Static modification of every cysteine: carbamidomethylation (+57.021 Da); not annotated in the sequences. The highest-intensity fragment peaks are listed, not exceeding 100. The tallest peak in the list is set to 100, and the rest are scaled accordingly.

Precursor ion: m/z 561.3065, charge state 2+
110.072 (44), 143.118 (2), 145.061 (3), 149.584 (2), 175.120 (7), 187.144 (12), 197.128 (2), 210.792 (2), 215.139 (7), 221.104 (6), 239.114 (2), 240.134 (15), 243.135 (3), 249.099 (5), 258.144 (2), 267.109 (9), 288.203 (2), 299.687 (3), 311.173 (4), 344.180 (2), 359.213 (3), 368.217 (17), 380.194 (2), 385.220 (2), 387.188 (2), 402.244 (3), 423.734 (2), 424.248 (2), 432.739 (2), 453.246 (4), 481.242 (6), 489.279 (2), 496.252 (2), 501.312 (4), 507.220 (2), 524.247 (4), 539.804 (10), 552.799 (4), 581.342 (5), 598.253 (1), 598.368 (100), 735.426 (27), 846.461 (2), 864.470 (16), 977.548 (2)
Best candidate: [+43.0058]-TLEHPVNIR 90%
Formula: C48H80N16O15 | Monoisotopic mass: 1120.5989 Da | Mass error: -0.4 ppm | Matched intensity: 85% | Bonds covered: 8 of 8 | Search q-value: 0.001 | From protein: Spore-coat protein, manganese catalase (cotCB, Q189E4) | Protein positions: 7-15 | Protein's organism: Clostridioides difficile | Residues the ladder does not order: none
Peak identities: 175.120 y1 | 288.203 y2 | 402.244 y3 | 501.312 y4 | 598.368 y5 | 299.687 y5^2 | 735.426 y6 | 368.217 y6^2 | 864.470 y7 | 432.739 y7^2 | 977.548 y8 | 489.279 y8^2 | 145.061 b1 | 258.144 b2 | 387.188 b3 | 524.247 b4 | 385.220 y3-17 | 581.342 y5-17 | 846.461 y7-18 | 423.734 y7-18^2 | 240.134 b2-18 | 496.252 a4 | 552.799 precursor-17^2 | 197.128 internal-PV | 215.139 internal-LE-28 | 239.114 internal-EH-28 | 243.135 internal-LE | 249.099 internal-EH-18 | 267.109 internal-EH | 311.173 internal-PVN | 380.194 internal-LEH | 110.072 H immonium

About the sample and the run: The sample analysed here came from Clostridioides difficile 630. Experimental condition: strain: 630; material: spores; extract: total spore proteins, urea 8 M. Cleavage enzyme: trypsin. The spectra come from Q Exactive HF, and fragmentation was by HCD.